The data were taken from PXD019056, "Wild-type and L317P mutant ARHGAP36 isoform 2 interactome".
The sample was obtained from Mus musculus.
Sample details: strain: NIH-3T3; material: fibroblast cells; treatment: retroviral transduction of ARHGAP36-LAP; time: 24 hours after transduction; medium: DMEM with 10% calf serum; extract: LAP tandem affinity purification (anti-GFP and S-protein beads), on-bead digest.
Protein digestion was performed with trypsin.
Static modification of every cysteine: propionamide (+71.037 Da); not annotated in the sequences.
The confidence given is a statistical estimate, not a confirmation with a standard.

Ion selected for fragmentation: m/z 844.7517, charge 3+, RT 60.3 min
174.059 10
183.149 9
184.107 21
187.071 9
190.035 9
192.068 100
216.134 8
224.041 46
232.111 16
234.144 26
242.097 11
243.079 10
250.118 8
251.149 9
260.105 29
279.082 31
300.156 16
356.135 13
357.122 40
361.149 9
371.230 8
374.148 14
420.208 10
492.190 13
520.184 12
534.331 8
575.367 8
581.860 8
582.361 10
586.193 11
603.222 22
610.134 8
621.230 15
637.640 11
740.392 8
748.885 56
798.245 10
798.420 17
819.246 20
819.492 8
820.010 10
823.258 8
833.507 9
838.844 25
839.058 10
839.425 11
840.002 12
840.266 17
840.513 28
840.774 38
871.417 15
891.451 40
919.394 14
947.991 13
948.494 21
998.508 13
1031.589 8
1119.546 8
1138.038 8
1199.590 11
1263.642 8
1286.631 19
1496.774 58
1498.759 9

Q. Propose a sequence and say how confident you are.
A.
#1 QMNYTIGEVPISFVDRVYGESK (prob. 99%)

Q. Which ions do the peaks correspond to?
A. 187.071 is int(GE) | 216.134 is y2-H2O | 232.111 is a2 | 234.144 is y2 | 242.097 is b2-H2O | 243.079 is b2-NH3 | 260.105 is b2 | 300.156 is int(IGE) | 356.135 is b3-H2O | 357.122 is b3-NH3 | 374.148 is b3 | 420.208 is y4 | 520.184 is b4-NH3 | 621.230 is b5-NH3 | 748.885 is y13^2 | 798.420 is y14^2 | 839.058 is p-NH3^3 | 891.451 is y16^2 | 919.394 is b8-H2O | 947.991 is y17^2 | 948.494 is y17^2+i | 998.508 is y18^2 | 1199.590 is y10 | 1286.631 is y11 | 1496.774 is y13

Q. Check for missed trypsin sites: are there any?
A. Yes, 1; the enzyme did not cut after R16.